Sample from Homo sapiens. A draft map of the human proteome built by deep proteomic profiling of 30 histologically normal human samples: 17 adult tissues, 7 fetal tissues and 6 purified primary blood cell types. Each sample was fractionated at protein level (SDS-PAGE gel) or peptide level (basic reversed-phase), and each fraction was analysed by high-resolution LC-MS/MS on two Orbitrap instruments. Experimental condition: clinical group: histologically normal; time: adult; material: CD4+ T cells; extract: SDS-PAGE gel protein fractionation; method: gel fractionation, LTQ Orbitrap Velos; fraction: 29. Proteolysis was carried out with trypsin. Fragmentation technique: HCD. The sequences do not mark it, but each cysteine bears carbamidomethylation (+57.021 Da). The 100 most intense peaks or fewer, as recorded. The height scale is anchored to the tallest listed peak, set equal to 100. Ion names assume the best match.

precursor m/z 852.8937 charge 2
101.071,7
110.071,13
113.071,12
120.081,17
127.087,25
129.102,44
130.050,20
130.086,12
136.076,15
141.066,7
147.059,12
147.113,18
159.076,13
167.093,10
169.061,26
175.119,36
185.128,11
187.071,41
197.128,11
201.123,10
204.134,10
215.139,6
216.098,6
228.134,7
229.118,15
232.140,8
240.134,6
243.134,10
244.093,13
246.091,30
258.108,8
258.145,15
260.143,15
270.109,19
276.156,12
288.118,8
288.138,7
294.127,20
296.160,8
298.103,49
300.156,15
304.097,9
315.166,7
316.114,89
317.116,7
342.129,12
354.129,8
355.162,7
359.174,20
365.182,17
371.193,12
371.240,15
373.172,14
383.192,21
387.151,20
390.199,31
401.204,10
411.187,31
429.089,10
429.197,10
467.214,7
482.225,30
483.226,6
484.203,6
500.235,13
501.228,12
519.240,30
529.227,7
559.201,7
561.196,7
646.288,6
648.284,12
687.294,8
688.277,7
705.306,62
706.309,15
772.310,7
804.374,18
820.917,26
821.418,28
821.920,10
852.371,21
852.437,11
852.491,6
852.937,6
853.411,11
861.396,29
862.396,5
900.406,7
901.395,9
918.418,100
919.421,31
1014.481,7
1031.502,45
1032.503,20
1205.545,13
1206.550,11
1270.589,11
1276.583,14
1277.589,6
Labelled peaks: y1+ 147.11; y2+ 276.16; y3+ 390.20; y4+ 519.24; y5+ 648.28; y6+ 705.31; y7+ 804.37; y8+ 861.40; y9+ 918.42; y10+ 1031.50; y1-H2O+ 129.10; y1-NH3+ 130.09; y2-H2O+ 258.15; y3-NH3+ 373.17; y4-H2O+ 501.23; y6-H2O+ 687.29; y6-NH3+ 688.28; y9-H2O+ 900.41; y10-NH3+ 1014.48; internal LGG 228.13; internal GEE-H2O 298.10; internal GEI 300.16; internal GEE 316.11; internal MLGG 359.17; internal GEIA 371.19; internal GEE 13C 317.12; y6+ 13C 706.31; y8+ 13C 862.40; y9+ 13C 919.42; y10+ 13C 1032.50
Best match: [Carbamyl]-EGEIAMLGGVGEENEK [0.99]
Formula: C69H113N19O29S
Theoretical neutral mass: 1703.7672 Da
Share of listed intensity explained: 45%
Organism: Homo sapiens